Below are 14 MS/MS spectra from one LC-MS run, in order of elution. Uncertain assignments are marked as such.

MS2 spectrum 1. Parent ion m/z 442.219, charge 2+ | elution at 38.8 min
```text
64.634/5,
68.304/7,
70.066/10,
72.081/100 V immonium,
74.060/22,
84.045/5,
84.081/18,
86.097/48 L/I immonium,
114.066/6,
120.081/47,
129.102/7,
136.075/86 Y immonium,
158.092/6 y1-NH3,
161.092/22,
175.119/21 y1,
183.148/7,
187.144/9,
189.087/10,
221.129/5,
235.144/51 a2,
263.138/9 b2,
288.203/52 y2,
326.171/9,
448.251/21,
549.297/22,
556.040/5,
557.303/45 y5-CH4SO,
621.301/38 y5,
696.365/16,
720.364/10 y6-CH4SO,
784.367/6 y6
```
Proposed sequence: VYAM[Oxidation]DLR
Estimated probability: 0.55

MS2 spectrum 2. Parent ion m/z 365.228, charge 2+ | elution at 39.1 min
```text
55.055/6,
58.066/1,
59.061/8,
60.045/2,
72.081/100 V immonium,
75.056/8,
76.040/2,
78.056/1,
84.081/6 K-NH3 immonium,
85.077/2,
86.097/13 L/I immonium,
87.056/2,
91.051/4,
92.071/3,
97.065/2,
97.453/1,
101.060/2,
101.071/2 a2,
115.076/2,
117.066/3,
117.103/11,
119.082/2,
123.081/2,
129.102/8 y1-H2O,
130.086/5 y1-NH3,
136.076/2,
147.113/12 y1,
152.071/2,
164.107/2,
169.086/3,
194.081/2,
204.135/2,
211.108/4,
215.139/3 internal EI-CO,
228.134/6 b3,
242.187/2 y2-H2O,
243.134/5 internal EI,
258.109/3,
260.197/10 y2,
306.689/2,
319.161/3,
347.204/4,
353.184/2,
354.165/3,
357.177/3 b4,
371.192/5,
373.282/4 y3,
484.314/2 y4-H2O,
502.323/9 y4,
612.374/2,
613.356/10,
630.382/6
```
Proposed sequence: AGVEILK
Estimated probability: 0.55

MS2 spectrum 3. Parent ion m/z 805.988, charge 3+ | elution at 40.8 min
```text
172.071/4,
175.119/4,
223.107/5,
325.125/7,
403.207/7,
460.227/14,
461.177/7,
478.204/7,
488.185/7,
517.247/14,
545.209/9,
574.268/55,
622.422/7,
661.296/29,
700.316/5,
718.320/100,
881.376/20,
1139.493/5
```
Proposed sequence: unidentified

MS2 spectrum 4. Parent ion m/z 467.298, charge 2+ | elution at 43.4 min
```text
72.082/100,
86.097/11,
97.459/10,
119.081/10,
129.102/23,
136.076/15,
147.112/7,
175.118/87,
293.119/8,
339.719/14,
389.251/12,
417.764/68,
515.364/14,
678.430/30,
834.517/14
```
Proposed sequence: no confident match

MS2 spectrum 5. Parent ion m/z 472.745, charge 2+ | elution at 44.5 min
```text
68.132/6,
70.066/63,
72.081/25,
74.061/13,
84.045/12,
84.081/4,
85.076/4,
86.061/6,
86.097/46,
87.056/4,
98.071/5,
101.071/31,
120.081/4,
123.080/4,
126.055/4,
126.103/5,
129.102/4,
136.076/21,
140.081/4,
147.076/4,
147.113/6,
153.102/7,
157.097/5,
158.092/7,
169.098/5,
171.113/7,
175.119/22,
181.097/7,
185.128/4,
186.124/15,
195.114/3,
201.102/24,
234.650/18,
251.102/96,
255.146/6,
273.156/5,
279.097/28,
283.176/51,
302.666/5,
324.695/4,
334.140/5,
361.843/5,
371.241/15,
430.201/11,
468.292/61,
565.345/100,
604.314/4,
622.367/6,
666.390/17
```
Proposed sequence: none found

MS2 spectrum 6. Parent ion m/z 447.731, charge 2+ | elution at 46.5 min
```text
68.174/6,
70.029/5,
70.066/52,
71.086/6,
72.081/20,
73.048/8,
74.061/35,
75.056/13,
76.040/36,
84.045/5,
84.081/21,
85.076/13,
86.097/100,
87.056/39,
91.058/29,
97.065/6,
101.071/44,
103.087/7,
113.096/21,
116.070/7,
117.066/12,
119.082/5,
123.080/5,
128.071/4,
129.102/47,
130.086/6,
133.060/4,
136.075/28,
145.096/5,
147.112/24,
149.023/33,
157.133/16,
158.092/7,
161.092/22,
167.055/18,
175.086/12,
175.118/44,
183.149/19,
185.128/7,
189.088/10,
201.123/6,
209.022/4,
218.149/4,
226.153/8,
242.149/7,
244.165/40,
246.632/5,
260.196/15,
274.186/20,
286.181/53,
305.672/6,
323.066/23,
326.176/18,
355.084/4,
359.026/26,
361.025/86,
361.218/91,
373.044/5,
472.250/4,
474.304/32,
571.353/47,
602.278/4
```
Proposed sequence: not identified

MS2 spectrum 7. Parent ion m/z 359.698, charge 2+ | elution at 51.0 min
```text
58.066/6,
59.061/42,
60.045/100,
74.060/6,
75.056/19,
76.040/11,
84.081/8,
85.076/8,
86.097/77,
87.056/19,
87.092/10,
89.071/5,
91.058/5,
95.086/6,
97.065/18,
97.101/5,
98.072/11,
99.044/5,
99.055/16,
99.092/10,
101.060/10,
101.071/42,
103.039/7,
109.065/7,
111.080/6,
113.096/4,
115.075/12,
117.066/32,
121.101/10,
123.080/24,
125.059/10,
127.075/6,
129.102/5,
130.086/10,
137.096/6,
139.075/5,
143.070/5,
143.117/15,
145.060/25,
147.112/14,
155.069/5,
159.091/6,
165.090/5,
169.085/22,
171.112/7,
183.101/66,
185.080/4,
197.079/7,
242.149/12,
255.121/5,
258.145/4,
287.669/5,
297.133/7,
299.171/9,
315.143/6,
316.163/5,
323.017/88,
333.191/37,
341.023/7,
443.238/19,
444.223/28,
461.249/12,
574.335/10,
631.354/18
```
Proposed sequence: no confident match

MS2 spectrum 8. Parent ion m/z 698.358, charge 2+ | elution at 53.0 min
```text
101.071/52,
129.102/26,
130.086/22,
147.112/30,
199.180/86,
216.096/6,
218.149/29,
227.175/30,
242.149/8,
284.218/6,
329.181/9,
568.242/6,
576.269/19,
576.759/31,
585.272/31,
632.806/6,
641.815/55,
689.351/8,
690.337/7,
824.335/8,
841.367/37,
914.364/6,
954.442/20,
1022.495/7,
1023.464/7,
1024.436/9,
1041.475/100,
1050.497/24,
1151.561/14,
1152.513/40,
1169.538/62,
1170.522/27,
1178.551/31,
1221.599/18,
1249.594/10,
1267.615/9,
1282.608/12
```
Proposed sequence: not identified

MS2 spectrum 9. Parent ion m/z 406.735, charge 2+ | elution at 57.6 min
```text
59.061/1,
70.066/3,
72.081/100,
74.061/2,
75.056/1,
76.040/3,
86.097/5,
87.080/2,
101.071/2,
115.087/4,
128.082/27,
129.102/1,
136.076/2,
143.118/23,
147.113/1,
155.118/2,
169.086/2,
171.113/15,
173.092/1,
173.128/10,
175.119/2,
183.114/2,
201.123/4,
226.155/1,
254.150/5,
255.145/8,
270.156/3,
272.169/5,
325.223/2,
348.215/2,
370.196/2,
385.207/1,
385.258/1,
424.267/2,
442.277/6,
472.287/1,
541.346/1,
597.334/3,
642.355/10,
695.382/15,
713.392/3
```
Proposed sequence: unassigned

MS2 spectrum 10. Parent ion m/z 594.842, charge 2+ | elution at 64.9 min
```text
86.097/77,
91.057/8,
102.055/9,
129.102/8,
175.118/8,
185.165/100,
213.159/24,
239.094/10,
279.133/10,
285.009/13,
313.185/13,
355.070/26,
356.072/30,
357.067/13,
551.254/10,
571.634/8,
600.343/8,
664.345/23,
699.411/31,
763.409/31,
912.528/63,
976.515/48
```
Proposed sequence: not identified

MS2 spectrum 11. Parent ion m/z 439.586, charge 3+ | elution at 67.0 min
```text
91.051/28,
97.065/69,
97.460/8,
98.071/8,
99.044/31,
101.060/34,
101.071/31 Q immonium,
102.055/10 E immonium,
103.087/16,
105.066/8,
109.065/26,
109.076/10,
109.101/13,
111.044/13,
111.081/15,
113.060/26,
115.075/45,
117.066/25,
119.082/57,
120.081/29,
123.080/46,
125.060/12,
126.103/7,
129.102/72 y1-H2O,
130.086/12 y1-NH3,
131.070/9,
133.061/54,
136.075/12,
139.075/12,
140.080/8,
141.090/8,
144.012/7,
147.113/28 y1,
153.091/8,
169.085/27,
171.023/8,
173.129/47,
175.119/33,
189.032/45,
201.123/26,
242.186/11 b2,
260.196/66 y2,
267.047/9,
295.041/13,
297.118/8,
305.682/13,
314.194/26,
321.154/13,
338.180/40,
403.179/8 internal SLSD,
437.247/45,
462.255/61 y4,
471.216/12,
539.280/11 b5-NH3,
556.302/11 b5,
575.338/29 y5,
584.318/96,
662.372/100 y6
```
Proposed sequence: LKEQGVSLSDLK
Estimated probability: 0.99
Bond coverage: 7 of 11 | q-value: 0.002 | From protein: Response regulatory domain-containing protein (CHLRE_11g469400v5, A8JC57) | Organism: Chlamydomonas reinhardtii

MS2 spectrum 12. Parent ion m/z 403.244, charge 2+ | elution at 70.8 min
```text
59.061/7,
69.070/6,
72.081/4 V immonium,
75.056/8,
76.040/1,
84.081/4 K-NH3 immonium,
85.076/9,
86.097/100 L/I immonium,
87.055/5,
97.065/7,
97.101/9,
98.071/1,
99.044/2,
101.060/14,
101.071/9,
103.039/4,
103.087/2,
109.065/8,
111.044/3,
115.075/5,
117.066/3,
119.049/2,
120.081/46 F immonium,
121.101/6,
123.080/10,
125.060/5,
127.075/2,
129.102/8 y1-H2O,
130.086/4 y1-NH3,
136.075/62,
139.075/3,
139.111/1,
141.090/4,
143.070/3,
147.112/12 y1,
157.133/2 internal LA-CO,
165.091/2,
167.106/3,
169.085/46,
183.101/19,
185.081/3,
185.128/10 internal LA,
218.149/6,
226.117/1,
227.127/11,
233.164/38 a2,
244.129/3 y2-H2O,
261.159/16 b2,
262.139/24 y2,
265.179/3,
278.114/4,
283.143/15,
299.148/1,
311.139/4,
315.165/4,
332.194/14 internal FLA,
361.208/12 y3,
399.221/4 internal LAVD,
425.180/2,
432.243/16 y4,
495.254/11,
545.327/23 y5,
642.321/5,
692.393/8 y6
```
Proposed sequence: IFLAVDK
Estimated probability: 0.95
Bond coverage: 6 of 6 | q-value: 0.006 | From protein: Eukaryotic translation initiation factor 3 subunit G (CHLRE_06g269450v5, A0A2K3DN75) | Organism: Chlamydomonas reinhardtii

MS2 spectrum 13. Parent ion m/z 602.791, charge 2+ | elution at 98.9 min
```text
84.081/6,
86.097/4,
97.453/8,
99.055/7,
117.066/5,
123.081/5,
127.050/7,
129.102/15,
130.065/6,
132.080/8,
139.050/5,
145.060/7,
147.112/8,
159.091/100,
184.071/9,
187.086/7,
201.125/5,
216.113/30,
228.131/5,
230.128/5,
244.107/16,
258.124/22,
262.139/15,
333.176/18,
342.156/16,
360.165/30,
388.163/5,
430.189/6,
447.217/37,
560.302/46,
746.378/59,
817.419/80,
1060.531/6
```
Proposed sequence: unknown

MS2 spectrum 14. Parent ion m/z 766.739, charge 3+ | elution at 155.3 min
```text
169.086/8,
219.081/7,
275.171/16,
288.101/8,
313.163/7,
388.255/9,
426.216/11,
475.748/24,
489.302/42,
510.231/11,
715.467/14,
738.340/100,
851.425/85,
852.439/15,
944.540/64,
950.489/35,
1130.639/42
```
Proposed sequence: no confident match

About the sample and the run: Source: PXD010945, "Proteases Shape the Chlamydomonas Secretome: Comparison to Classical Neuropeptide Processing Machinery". The sample under study is from Chlamydomonas reinhardtii. Digestion of the proteins employed trypsin. Data were collected on Orbitrap Fusion.